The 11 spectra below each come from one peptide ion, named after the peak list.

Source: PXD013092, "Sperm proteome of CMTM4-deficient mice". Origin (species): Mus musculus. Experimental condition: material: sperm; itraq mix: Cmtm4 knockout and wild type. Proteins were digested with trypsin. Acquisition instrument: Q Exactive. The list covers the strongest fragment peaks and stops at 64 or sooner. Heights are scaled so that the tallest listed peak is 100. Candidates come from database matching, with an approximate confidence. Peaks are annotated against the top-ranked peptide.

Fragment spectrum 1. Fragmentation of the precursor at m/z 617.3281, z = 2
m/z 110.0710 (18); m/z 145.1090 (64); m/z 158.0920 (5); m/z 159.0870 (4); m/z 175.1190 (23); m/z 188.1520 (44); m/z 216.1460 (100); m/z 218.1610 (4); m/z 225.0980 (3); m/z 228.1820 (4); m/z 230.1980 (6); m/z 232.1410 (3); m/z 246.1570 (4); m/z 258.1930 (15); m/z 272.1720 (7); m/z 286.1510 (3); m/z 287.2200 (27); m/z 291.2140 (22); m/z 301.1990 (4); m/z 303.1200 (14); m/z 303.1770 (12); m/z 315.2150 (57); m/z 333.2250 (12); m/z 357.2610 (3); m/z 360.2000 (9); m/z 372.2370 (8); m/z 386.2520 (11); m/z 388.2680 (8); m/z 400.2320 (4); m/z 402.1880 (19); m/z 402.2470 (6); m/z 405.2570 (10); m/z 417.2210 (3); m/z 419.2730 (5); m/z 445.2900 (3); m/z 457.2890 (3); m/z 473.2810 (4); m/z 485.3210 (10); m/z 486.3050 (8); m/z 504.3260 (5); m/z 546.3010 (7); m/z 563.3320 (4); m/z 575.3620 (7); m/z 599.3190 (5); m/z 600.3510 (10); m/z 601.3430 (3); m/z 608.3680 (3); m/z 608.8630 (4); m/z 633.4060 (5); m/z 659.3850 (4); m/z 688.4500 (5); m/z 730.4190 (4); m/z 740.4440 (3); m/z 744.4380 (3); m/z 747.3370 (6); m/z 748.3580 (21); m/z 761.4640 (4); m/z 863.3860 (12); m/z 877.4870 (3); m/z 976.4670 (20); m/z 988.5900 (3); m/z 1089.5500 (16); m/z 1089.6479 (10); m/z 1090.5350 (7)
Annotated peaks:
175.1190: y1
303.1770: y2
748.3580: y7
863.3860: y8
976.4670: y9
258.1930: b1
486.3050: b3
158.0920: y1-NH3
286.1510: y2-NH3
230.1980: a1
145.1090: cleaved tag
Ranking:
* [iTRAQ4plex]-IIDSTAGEQR (very strong, 99%)
Molecular formula: C48[13C]3H88N15[15N]O19
Backbone bonds with an ion: 5 of 9
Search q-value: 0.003
From protein: Plasma membrane calcium-transporting ATPase 4 (Atp2b4, Q6Q477)
Location: 769-778
Organism: Mus musculus

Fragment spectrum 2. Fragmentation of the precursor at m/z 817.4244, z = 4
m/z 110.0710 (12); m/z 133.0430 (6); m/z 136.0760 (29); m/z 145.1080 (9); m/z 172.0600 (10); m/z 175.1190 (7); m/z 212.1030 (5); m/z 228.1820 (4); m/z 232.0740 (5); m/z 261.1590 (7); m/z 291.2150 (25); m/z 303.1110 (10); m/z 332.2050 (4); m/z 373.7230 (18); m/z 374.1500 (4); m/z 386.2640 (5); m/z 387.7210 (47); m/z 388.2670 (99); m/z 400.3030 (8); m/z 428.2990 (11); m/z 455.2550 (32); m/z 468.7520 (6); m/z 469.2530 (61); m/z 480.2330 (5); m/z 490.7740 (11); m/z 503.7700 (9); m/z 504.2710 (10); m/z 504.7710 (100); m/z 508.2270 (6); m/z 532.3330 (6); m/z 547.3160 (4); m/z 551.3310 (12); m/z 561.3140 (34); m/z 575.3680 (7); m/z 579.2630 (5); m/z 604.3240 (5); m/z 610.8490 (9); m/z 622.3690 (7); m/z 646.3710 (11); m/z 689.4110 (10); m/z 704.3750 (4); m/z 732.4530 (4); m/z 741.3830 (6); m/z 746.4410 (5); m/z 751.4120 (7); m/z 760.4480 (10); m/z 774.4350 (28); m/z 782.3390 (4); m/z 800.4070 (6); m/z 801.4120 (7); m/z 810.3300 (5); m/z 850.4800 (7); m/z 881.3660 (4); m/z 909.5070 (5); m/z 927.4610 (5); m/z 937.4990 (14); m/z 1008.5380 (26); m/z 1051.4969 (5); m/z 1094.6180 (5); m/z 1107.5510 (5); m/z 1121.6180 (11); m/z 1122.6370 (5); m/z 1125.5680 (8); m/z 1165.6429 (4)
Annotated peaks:
291.2150: y1
388.2670: y2
551.3310: y3
622.3690: y4
751.4120: y5
850.4800: y6
1165.6429: y9
801.4120: y14 2+
532.3330: b2
646.3710: b4
774.4350: b5
387.7210: b5 2+
937.4990: b6
469.2530: b6 2+
1008.5380: b7
504.7710: b7 2+
1121.6180: b8
561.3140: b8 2+
610.8490: b9 2+
746.4410: a5
909.5070: a6
232.0740: AC[Carbamidomethyl] internal
303.1110: AAC[Carbamidomethyl] internal
374.1500: AAC[Carbamidomethyl]A internal
110.0710: imm(H)
133.0430: imm(C(cam))
136.0760: imm(Y)
145.1080: cleaved tag
Ranking:
* [iTRAQ4plex]-K[iTRAQ4plex]DGGQYALVAAC[Carbamidomethyl]AAGGQGHAMIVEAYPK[iTRAQ4plex] isolated at M+1 (very strong, 98%)
Molecular formula: C135[13C]9H229N38[15N]3O41S2
Backbone bonds with an ion: 15 of 27
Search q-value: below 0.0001
From protein: Trifunctional enzyme subunit beta, mitochondrial (Hadhb, Q99JY0)
Location: 448-475
Organism: Mus musculus

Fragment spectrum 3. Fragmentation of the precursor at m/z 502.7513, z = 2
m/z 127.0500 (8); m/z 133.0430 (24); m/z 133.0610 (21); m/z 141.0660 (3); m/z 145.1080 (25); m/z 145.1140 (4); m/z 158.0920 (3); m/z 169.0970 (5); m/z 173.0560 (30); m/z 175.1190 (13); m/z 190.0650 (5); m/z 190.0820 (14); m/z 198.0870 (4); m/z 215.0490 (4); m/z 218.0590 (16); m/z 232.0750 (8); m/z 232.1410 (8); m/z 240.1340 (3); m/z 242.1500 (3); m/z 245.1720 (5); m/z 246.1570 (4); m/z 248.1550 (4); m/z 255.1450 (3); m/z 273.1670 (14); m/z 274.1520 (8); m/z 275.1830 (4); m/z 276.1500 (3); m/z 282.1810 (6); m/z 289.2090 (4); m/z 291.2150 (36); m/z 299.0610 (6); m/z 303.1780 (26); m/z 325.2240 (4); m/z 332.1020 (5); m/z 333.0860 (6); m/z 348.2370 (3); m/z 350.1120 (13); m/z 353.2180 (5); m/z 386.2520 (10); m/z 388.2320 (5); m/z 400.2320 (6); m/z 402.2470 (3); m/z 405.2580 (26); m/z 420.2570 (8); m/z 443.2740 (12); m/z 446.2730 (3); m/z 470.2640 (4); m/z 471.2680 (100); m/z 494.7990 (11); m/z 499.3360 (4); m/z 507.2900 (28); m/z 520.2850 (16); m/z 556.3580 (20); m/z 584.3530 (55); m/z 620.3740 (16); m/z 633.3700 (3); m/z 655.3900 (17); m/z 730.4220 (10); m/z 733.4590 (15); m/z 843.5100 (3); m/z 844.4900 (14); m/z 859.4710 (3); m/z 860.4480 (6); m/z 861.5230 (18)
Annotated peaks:
133.0610: y1
190.0820: y2
350.1120: y3
232.1410: b1
303.1780: b2
400.2320: b3
471.2680: b4
584.3530: b5
655.3900: b6
173.0560: y2-NH3
332.1020: y3-H2O
333.0860: y3-NH3
275.1830: a2
443.2740: a4
556.3580: a5
240.1340: APA internal
282.1810: PAL internal
353.2180: APAL internal
133.0430: imm(C(cam))
145.1080: cleaved tag
Ranking:
* [iTRAQ4plex]-SAPALAC[Carbamidomethyl]GN (very strong, 99%)
Molecular formula: C38[13C]3H69N12[15N]O14S
Backbone bonds with an ion: 8 of 8
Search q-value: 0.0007
From protein: 4-trimethylaminobutyraldehyde dehydrogenase (Aldh9a1, Q9JLJ2)
Location: 167-175
Organism: Mus musculus

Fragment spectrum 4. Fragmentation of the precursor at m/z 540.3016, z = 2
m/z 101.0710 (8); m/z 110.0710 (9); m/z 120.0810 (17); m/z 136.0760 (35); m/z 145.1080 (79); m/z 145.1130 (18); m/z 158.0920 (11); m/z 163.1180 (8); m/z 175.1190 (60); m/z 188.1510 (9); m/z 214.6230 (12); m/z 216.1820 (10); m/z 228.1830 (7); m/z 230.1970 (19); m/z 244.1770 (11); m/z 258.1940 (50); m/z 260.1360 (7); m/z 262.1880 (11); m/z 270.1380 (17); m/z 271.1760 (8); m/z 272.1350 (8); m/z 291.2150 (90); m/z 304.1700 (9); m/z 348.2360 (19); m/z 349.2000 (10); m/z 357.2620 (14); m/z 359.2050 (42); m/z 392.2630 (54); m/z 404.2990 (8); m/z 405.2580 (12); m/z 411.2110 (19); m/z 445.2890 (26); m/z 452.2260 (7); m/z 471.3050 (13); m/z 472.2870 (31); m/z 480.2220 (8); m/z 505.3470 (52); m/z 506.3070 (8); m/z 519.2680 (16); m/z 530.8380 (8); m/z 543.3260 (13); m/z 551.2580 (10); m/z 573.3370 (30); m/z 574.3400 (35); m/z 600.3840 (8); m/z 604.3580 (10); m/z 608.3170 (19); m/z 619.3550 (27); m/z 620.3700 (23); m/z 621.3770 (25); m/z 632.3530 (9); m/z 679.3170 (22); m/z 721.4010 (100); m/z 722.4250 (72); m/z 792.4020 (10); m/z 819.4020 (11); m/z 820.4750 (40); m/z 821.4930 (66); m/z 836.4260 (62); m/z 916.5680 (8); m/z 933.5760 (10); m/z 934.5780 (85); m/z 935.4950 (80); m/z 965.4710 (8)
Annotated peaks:
175.1190: y1
608.3170: y5
721.4010: y6
836.4260: y7
244.1770: b1
359.2050: b2
472.2870: b3
543.3260: b4
158.0920: y1-NH3
272.1350: y2-NH3
519.2680: y4-H2O
260.1360: y4-H2O 2+
819.4020: y7-NH3
216.1820: a1
120.0810: imm(F)
145.1080: cleaved tag
Ranking:
* [iTRAQ4plex]-VN[Deamidated]LAFTNR (very strong, 99%)
Molecular formula: C45[13C]3H78N13[15N]O14
Backbone bonds with an ion: 5 of 7
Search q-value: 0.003
From protein: Tektin-3 (Tekt3, Q6X6Z7)
Location: 343-350
Organism: Mus musculus

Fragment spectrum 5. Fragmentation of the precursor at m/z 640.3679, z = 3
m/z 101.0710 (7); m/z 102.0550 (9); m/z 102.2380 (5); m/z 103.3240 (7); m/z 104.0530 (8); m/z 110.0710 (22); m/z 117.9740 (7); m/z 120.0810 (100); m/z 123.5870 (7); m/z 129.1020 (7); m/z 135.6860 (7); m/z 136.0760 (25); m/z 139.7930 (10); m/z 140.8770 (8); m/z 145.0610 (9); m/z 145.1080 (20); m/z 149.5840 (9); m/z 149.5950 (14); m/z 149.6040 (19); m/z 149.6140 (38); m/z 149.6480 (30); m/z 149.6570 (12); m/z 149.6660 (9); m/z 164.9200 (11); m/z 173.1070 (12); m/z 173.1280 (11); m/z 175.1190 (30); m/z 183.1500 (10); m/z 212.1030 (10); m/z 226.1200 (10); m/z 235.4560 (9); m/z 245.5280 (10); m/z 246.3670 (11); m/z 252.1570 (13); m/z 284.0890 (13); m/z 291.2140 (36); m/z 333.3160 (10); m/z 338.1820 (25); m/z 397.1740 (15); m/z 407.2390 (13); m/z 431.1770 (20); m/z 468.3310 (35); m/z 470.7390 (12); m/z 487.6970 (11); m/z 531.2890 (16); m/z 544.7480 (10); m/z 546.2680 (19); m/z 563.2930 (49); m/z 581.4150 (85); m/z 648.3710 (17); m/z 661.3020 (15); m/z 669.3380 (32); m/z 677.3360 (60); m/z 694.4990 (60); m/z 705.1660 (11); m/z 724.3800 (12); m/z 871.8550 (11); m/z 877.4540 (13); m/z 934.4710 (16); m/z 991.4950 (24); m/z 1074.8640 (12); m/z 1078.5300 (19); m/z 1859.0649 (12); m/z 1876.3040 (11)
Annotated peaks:
175.1190: y1
338.1820: y2
563.2930: y4
677.3360: y5
877.4540: y7
934.4710: y8
991.4950: y9
1078.5300: y10
468.3310: b3
581.4150: b4
694.4990: b5
546.2680: y4-NH3
145.0610: SG internal
212.1030: NP internal
226.1200: PQ internal
101.0710: imm(Q)
120.0810: imm(F)
136.0760: imm(Y)
145.1080: cleaved tag
Ranking:
* [iTRAQ4plex]-PLLLLFSGGSINPQYR (very strong, 99%)
Molecular formula: C87[13C]3H143N22[15N]O23
Backbone bonds with an ion: 11 of 15
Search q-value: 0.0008
From protein: Thioredoxin domain-containing protein 16 (Txndc16, Q7TN22)
Location: 632-647
Organism: Mus musculus

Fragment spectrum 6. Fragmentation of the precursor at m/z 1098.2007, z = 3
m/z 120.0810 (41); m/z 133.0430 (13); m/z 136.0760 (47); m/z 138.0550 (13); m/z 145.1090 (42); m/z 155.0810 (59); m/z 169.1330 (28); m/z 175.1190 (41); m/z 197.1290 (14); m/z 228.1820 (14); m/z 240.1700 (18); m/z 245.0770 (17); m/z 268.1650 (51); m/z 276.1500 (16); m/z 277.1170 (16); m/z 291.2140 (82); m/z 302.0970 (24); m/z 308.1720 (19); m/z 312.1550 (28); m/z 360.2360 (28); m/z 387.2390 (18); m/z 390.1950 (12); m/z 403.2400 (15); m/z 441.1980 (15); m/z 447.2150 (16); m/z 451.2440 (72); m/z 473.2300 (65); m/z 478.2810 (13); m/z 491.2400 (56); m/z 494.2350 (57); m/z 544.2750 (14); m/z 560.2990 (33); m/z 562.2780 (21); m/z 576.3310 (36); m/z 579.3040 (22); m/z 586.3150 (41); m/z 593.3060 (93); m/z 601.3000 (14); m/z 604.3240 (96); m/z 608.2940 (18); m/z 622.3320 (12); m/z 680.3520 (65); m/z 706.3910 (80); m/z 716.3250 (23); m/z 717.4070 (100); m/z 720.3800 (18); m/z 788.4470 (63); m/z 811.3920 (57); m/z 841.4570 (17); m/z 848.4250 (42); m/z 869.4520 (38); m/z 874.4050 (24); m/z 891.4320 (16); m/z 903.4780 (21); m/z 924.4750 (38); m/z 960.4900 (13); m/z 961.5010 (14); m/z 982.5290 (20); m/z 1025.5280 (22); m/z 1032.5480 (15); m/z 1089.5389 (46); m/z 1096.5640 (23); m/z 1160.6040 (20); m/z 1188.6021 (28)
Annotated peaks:
291.2140: y1
451.2440: y2
579.3040: y3
680.3520: y4
811.3920: y5
924.4750: y6
1025.5280: y7
1096.5640: y8
276.1500: b1
390.1950: b2
491.2400: b3
604.3240: b4
717.4070: b5
788.4470: b6
903.4780: b7
960.4900: b8
1089.5389: b9
1188.6021: b10
562.2780: y3-NH3
473.2300: b3-H2O
586.3150: b4-H2O
576.3310: a4
1160.6040: a10
155.0810: PG internal
169.1330: VP-CO internal
197.1290: VP internal
245.0770: DE internal
268.1650: PGL internal
277.1170: FE internal
302.0970: N[Deamidated]GE internal
544.2750: PGLFE internal
601.3000: PGLFEG internal
120.0810: imm(F)
133.0430: imm(C(cam))
136.0760: imm(Y)
145.1090: cleaved tag
961.5010: b8 M+1
Ranking:
* [iTRAQ4plex]-MNTLLAN[Deamidated]GEVPGLFEGDEYATLMTQC[Carbamidomethyl]K[iTRAQ4plex] isolated at M+1 (strong, 90%)
Molecular formula: C137[13C]6H227N33[15N]2O47S3
Backbone bonds with an ion: 18 of 26
From protein: Cytoplasmic dynein 1 heavy chain 1 (Dync1h1, Q9JHU4)
Location: 3006-3032
Organism: Mus musculus

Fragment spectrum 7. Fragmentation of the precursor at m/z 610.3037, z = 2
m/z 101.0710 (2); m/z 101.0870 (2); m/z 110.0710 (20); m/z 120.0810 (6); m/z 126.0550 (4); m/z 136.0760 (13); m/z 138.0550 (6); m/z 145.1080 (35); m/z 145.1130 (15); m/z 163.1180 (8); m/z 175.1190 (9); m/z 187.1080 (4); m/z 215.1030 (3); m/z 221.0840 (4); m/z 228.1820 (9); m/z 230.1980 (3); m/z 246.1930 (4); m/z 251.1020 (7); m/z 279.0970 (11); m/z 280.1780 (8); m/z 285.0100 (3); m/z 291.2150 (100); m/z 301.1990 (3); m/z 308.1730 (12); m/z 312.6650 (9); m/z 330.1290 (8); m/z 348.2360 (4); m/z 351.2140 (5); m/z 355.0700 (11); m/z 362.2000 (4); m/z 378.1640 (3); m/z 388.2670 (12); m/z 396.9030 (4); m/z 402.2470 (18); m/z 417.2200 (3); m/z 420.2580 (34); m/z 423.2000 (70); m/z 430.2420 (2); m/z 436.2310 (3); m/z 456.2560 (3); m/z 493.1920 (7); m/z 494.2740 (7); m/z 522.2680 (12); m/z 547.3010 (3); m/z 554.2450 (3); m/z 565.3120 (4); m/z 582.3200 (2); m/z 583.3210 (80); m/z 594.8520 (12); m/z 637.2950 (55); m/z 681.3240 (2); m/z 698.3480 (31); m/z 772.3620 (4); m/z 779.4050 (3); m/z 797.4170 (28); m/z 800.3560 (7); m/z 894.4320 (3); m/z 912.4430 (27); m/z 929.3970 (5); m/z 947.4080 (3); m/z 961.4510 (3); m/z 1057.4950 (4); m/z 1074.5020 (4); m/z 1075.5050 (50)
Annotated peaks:
291.2150: y1
420.2580: y2
583.3210: y3
698.3480: y4
797.4170: y5
912.4430: y6
308.1730: b1
423.2000: b2
522.2680: b3
637.2950: b4
800.3560: b5
929.3970: b6
402.2470: y2-H2O
565.3120: y3-H2O
681.3240: y4-NH3
779.4050: y5-H2O
894.4320: y6-H2O
280.1780: a1
494.2740: a3
772.3620: a5
187.1080: DV-CO internal
215.1030: DV internal
251.1020: DY-CO internal
279.0970: DY internal
330.1290: DVD internal
378.1640: VDY internal
493.1920: DVDY internal
136.0760: imm(Y)
145.1080: cleaved tag
Ranking:
* [iTRAQ4plex]-YDVDYEK[iTRAQ4plex] (strong, 90%)
Molecular formula: C50[13C]6H82N10[15N]2O18
Backbone bonds with an ion: 6 of 6
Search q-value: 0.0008
From protein: Protein disulfide-isomerase A3 (Pdia3, P27773)
Location: 265-271
Organism: Mus musculus

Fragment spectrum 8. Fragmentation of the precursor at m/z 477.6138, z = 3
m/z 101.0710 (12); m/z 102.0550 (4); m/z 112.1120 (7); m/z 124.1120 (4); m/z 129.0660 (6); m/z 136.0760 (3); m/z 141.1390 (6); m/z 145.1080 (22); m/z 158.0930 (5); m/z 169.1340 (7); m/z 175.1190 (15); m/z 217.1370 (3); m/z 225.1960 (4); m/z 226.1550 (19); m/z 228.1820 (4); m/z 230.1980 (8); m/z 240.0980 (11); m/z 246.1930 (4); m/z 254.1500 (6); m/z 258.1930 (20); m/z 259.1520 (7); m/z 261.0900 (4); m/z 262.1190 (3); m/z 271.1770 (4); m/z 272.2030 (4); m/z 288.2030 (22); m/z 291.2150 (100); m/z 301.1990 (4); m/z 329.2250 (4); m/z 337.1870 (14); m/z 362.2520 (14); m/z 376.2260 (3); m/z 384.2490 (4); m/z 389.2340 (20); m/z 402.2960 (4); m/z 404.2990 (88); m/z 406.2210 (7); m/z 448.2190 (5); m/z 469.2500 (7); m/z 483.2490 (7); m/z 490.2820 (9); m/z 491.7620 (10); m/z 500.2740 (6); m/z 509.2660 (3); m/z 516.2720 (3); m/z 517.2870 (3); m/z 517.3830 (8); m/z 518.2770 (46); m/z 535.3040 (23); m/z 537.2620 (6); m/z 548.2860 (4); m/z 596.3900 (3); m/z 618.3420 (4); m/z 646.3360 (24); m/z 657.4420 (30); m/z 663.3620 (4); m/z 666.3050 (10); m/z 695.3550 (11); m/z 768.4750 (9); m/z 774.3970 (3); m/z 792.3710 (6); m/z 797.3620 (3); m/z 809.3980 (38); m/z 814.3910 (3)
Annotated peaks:
291.2150: y1
404.2990: y2
517.3830: y3
657.4420: y5
329.2250: y5 2+
258.1930: b1
389.2340: b2
518.2770: b3
646.3360: b4
774.3970: b5
768.4750: y6-NH3
384.2490: y6-H2O 2+
814.3910: b6-NH3
230.1980: a1
490.2820: a3
618.3420: a4
254.1500: GT[Dehydrated]L internal
261.0900: ME internal
101.0710: imm(Q)
102.0550: imm(E)
145.1080: cleaved tag
Ranking:
* [iTRAQ4plex]-LMEQQGT[Dehydrated]LLK[iTRAQ4plex] (strong, 90%)
Molecular formula: C58[13C]6H111N15[15N]2O17S
Backbone bonds with an ion: 8 of 9
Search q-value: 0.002

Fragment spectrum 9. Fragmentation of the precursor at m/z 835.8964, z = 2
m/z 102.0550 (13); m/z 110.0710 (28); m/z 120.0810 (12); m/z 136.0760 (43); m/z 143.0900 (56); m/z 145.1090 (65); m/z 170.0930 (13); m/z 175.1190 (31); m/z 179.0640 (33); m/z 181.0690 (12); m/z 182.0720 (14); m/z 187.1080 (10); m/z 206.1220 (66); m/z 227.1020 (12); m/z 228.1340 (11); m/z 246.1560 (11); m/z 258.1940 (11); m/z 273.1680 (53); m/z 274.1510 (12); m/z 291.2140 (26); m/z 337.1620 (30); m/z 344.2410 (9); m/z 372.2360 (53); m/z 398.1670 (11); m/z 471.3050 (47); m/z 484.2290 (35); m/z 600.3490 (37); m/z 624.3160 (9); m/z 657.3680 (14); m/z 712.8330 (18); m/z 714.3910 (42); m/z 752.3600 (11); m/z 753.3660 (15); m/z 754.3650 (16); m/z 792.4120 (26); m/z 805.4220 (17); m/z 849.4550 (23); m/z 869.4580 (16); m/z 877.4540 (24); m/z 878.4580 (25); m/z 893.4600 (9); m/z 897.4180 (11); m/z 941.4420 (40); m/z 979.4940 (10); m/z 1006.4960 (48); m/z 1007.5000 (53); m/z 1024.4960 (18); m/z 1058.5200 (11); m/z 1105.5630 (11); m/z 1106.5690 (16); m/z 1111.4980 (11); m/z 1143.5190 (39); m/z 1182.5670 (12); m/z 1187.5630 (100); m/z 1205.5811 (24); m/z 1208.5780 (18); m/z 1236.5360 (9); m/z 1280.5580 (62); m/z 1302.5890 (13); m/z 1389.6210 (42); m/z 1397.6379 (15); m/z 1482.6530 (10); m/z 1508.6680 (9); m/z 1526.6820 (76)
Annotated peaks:
792.4120: y7
893.4600: y8
1024.4960: y9
1187.5630: y10
1302.5890: y11
1389.6210: y12
484.2290: b3
712.8330: b11 2+
1006.4960: y9-H2O
753.3660: b12-H2O 2+
102.0550: imm(E)
110.0710: imm(H)
136.0760: imm(Y)
145.1090: cleaved tag
1007.5000: y9-H2O M+1
Ranking:
* [iTRAQ4plex]-HSDYMTPLVVDVE with a sodium ion in place of a proton (+21.982 Da); the site is not settled (strong, 90%)
From protein: Ciliary microtubule associated protein 1A (Cimap1a, Q920N1)
Location: 242-254
Organism: Mus musculus

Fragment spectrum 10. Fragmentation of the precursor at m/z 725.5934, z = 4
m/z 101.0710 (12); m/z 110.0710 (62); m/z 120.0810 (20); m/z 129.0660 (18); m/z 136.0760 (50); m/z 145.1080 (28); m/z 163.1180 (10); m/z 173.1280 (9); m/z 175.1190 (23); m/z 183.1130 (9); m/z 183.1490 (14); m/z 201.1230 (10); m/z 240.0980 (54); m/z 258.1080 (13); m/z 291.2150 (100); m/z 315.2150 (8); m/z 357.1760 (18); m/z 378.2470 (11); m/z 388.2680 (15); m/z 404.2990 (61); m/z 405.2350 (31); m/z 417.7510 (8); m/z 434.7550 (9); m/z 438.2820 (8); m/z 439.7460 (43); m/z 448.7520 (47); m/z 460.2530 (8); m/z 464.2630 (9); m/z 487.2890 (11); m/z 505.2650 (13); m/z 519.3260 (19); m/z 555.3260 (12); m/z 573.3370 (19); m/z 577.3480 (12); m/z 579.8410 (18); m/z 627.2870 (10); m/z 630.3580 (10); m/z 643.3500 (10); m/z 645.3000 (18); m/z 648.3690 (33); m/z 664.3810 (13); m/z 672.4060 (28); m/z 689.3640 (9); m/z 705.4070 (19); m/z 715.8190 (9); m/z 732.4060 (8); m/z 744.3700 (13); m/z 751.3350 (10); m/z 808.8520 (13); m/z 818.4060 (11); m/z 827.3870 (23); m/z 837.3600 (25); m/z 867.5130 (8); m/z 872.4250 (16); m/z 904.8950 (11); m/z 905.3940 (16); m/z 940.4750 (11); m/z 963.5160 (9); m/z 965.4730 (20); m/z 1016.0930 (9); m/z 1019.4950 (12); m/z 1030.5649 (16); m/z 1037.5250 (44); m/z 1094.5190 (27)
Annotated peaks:
291.2150: y1
404.2990: y2
519.3260: y3
648.3690: y4
963.5160: y7
627.2870: y15 3+
645.3000: b4
744.3700: b5
872.4250: b6
1019.4950: b7
715.8190: b10 2+
751.3350: b11 2+
808.8520: b12 2+
837.3600: b13 2+
630.3580: y4-H2O
101.0710: imm(Q)
110.0710: imm(H)
120.0810: imm(F)
136.0760: imm(Y)
145.1080: cleaved tag
Ranking:
* [iTRAQ4plex]-SYSYVQFHC[Carbamidomethyl]NADGYVDSIEDIK[iTRAQ4plex] isolated at M+1 (very strong, 99%)
Molecular formula: C123[13C]6H188N30[15N]2O42S
Backbone bonds with an ion: 13 of 21
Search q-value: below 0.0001

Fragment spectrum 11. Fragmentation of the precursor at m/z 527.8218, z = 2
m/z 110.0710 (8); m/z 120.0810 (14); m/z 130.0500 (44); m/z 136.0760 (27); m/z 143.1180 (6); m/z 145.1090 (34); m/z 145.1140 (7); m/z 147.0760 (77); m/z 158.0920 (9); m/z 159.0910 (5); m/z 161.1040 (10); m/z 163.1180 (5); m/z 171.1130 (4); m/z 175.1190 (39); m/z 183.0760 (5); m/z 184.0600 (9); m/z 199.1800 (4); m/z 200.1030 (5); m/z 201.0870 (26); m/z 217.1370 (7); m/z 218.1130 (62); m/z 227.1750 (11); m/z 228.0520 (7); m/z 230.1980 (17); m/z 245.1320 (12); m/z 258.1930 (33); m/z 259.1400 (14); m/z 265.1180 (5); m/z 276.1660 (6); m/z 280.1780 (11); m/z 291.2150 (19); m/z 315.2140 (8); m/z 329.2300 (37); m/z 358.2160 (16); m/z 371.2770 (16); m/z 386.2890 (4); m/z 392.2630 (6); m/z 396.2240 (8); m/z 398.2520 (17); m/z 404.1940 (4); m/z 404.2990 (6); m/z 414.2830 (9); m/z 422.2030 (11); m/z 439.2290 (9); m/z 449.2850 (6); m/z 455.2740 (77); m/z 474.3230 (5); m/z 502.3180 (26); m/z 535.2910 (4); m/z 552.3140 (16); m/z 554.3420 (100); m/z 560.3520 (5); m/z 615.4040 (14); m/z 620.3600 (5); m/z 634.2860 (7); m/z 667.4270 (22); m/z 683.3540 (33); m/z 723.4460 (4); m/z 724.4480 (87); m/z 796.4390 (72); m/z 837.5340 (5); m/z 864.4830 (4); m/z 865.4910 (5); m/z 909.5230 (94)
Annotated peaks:
175.1190: y1
276.1660: y2
439.2290: y3
552.3140: y4
683.3540: y5
796.4390: y6
258.1930: b1
371.2770: b2
502.3180: b3
615.4040: b4
158.0920: y1-NH3
259.1400: y2-NH3
422.2030: y3-NH3
535.2910: y4-NH3
230.1980: a1
474.3230: a3
358.2160: LML internal
136.0760: imm(Y)
145.1090: cleaved tag
Ranking:
* [iTRAQ4plex]-LLMLYTR isolated at M+1 (strong, 90%)
Molecular formula: C46[13C]3H84N11[15N]O11S
Backbone bonds with an ion: 6 of 6
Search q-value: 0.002
From protein: Nuclear pore complex protein Nup93 (Nup93, Q8BJ71)
Location: 531-537
Organism: Mus musculus